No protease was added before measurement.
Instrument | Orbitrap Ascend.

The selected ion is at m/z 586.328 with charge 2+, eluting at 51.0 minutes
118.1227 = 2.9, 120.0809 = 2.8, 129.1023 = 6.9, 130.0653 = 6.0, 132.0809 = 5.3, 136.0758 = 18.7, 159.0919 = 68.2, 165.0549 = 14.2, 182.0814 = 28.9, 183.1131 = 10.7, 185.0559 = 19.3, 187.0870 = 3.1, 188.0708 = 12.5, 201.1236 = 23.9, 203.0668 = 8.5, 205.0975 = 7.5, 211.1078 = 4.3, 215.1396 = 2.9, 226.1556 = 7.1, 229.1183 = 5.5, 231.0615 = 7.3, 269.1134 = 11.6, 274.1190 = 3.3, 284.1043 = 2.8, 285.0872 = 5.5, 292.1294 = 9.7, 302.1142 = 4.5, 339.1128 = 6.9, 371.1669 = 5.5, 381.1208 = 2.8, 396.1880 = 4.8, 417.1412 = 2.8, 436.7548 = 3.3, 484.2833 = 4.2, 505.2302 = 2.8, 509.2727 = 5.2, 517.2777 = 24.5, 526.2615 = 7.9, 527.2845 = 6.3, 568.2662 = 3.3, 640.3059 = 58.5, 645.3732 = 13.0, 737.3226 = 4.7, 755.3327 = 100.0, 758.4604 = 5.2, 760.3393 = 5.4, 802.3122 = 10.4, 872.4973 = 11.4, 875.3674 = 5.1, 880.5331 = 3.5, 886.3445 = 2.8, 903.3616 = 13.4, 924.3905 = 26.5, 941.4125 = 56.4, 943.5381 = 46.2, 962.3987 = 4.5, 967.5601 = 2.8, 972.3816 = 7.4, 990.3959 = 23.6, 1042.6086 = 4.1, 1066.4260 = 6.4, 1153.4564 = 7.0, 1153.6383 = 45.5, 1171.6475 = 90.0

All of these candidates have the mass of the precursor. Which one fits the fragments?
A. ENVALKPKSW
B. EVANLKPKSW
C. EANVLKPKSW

B, EVANLKPKSW.

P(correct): 99%
Fragment annotation: imm W = 159.09 | y1-H2O = 187.09 | a2 = 201.12 | y1 = 205.10 | b2-H2O = 211.11 | b2 = 229.12 | y2-H2O = 274.12 | y2 = 292.13 | b4-H2O = 396.19 | y7++ = 436.75 | b9++ = 484.28 | b5-H2O = 509.27 | y4 = 517.28 | b5 = 527.28 | y5 = 645.37 | y6 = 758.46 | y7 = 872.50 | b8 = 880.53 | y8 = 943.54 | b9 = 967.56 | y9 = 1042.61 | p = 1171.65
Probable co-eluting peptide: DDWDNRTSY/2 at m/z 586.24, with y1 = 182.08 | b2 = 231.06 | y2 = 269.11 | b3 = 417.14 | y4 = 526.26 | y5 = 640.31 | y6 = 755.33 | b6 = 802.31 | b7 = 903.36 | y7 = 941.41 | b8 = 990.40